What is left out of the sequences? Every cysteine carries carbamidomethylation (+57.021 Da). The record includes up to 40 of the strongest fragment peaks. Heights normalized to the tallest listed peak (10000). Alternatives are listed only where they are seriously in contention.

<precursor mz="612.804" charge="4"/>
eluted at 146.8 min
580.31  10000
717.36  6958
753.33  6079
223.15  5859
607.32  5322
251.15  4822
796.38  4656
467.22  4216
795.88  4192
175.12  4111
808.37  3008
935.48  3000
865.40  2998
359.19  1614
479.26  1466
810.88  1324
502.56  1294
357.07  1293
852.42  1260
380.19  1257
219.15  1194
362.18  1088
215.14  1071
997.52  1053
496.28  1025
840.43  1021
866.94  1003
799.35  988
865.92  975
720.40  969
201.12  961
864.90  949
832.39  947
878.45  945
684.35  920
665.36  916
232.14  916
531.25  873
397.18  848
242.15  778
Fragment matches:
y1 175.12
a2 223.15
QI internal 242.15
b2 251.15
y5²⁺ 359.19
b3-H2O 362.18
b3 380.19
y3 467.22
b4 479.26
y4 580.31
b5 607.32
y5 717.36
b6 720.40
b13²⁺ 753.33
y13-H2O²⁺ 799.35
y13²⁺ 808.37
y14²⁺ 864.90
Plausible peptides:
#1 HIEVQILGDQYGNILHLYER, carrying a calcium ion in place of two protons (+37.947 Da) at an undetermined site: 0.90

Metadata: Sample origin: Mus musculus. Proteins were cut into peptides with trypsin. Data were collected with HCD fragmentation on Q Exactive.